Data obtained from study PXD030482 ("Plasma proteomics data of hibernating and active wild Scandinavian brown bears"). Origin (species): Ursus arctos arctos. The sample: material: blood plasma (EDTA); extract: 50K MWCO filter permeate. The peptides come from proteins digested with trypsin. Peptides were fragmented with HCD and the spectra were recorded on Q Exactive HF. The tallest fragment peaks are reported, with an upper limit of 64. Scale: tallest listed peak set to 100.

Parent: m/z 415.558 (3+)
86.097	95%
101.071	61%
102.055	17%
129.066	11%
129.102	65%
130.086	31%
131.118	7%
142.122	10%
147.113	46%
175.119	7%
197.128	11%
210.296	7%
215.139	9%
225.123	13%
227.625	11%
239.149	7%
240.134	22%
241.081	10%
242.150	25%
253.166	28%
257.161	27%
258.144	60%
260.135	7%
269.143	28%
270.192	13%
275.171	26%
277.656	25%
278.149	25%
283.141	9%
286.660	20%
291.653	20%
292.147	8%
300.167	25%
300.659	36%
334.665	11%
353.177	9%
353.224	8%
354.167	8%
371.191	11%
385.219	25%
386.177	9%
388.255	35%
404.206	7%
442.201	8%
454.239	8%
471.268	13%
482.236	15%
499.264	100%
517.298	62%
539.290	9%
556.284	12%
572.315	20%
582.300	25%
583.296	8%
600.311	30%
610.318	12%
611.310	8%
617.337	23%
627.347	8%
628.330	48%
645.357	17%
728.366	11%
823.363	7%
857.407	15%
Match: LRDNTQELQK (very high)
PTMs: none | Chemical formula: C51H89N17O19 | Share of listed intensity explained: 71% | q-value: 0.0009 | Order not fixed by the main ion series: L1-R2
Fragment assignments: 86.097 immonium L/I, 101.071 immonium Q, 102.055 immonium E, 129.102 y1-H2O, 130.086 y1-NH3, 147.113 y1, 242.150 internal-LQ, 253.166 b2-NH3, 257.161 y2-H2O, 258.144 y2-NH3, 270.192 b2, 275.171 y2, 291.653 b5-H2O^2+, 292.147 b5-NH3^2+, 300.659 b5^2+, 371.191 internal-QEL, 385.219 b3, 386.177 internal-RDN, 388.255 y3, 471.268 a4, 482.236 b4-NH3, 499.264 b4, 517.298 y4, 572.315 a5, 582.300 b5-H2O, 600.311 b5, 627.347 y5-H2O, 628.330 y5-NH3, 645.357 y5, 728.366 b6, 857.407 b7